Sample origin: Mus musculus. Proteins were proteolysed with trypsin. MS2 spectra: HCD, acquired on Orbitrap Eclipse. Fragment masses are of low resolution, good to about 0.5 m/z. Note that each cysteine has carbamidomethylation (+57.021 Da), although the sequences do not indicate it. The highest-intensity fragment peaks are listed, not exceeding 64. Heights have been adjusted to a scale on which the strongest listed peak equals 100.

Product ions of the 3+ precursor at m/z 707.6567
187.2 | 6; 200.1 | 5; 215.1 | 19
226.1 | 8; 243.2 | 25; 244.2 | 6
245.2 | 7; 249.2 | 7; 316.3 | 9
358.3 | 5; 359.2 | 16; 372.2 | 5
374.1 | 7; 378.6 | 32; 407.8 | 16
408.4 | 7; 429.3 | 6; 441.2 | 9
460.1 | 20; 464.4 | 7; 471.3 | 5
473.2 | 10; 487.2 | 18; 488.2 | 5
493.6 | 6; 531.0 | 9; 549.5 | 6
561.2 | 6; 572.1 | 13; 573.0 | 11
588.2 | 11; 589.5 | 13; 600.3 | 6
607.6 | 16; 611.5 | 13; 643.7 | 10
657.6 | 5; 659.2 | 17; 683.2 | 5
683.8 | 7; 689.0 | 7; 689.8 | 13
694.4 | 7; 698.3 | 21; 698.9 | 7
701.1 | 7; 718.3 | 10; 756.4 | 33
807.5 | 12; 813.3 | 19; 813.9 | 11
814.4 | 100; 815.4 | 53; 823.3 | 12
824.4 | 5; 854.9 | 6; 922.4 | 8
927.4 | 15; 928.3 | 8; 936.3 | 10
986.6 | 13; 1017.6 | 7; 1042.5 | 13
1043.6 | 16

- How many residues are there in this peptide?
  Its length is 18 residues.

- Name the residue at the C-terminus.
  Arginine (R).

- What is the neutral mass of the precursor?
  Evaluating 3 × (m/z − 1.00728) gives 2119.948 Da.

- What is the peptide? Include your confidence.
  KIECYLEEDQGPADNPSR [0.99]

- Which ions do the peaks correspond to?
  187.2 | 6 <?>; 200.1 | 5 <?>; 215.1 | 19 <?>
226.1 | 8 <?>; 243.2 | 25 <?>; 244.2 | 6 <?>
245.2 | 7 <?>; 249.2 | 7 <?>; 316.3 | 9 <?>
358.3 | 5 <?>; 359.2 | 16 <y_3>; 372.2 | 5 <?>
374.1 | 7 <?>; 378.6 | 32 <y_7++>; 407.8 | 16 <?>
408.4 | 7 <?>; 429.3 | 6 <?>; 441.2 | 9 <?>
460.1 | 20 <?>; 464.4 | 7 <?>; 471.3 | 5 <y_9++>
473.2 | 10 <y_4>; 487.2 | 18 <?>; 488.2 | 5 <?>
493.6 | 6 <?>; 531.0 | 9 <?>; 549.5 | 6 <?>
561.2 | 6 <?>; 572.1 | 13 <?>; 573.0 | 11 <?>
588.2 | 11 <y_5>; 589.5 | 13 <?>; 600.3 | 6 <?>
607.6 | 16 <?>; 611.5 | 13 <?>; 643.7 | 10 <?>
657.6 | 5 <y_12++>; 659.2 | 17 <y_6>; 683.2 | 5 <b_11++>
683.8 | 7 <?>; 689.0 | 7 <?>; 689.8 | 13 <?>
694.4 | 7 <b_5>; 698.3 | 21 <?>; 698.9 | 7 <?>
701.1 | 7 <?>; 718.3 | 10 <?>; 756.4 | 33 <y_7>
807.5 | 12 <b_6>; 813.3 | 19 <y_8>; 813.9 | 11 <?>
814.4 | 100 <?>; 815.4 | 53 <?>; 823.3 | 12 <?>
824.4 | 5 <?>; 854.9 | 6 <?>; 922.4 | 8 <?>
927.4 | 15 <?>; 928.3 | 8 <?>; 936.3 | 10 <b_7>
986.6 | 13 <?>; 1017.6 | 7 <?>; 1042.5 | 13 <?>
1043.6 | 16 <?>

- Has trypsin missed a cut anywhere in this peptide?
  n = 1; after K1.